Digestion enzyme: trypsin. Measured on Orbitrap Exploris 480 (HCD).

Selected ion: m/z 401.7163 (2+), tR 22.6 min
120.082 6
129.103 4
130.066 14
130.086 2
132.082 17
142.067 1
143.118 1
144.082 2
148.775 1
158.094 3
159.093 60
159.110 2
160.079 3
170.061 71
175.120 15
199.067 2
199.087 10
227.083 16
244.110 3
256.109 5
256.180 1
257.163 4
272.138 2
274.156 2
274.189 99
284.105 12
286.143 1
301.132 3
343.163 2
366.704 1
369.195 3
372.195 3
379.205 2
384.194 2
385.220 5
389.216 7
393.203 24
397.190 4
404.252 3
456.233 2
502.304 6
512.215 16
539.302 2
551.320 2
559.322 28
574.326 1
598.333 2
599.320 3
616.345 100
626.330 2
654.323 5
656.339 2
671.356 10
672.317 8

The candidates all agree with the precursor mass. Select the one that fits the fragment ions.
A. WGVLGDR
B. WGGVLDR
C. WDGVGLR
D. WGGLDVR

The answer is WGGLDVR, option D.

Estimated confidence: near certain, 99%
Fragment annotation: 175.120 y1 +R, 274.189 y2 +V, 389.216 y3 +D, 502.304 y4 +L, 559.322 y5 +G, 616.345 y6 +G, 244.110 b2 +WG, 301.132 b3 +G, 158.094 y1-NH3, 256.180 y2-H2O, 257.163 y2-NH3, 372.195 y3-NH3, 598.333 y6-H2O, 599.320 y6-NH3, 393.203 precursor-NH3(2+), 286.143 int(GLD), 343.163 int(GGLD), 159.093 immonium W
Looks chimeric with: DRLPGDFSGLK [z=3] - 272.138 b2, 385.220 b3, 404.252 y4, 551.320 y5, 654.323 b6